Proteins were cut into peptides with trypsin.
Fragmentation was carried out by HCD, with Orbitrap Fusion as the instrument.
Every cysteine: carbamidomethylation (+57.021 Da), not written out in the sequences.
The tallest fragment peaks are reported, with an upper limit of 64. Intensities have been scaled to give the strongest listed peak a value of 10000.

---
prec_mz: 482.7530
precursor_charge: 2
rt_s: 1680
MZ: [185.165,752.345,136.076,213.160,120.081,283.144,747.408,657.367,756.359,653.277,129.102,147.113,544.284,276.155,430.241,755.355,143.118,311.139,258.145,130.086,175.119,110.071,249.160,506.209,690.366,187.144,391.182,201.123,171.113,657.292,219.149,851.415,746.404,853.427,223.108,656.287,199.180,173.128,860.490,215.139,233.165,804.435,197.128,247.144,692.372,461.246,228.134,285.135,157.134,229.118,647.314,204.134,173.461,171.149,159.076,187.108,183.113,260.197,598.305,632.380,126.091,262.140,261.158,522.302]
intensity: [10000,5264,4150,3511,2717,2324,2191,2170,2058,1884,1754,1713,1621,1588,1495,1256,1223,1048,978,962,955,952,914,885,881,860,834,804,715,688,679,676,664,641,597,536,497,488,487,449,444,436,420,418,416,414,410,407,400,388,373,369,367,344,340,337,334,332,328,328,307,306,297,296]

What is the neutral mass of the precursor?
Using (m/z − 1.00728) × 2, the mass is 963.491 Da.

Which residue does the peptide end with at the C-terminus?
That is lysine (K).

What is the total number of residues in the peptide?
Number of residues: 8.

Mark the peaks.
  185.165 a2
  752.345 y6
  213.160 b2
  120.081 F immonium
  653.277 y5
  129.102 y1-H2O
  147.113 y1
  276.155 y2
  258.145 y2-H2O
  130.086 y1-NH3
  506.209 y4
  391.182 y3
  219.149 int. VF-CO
  851.415 y7
  247.144 int. VF

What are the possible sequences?
LVVFDDEK
Est. probability: 99%

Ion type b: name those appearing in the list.
b2.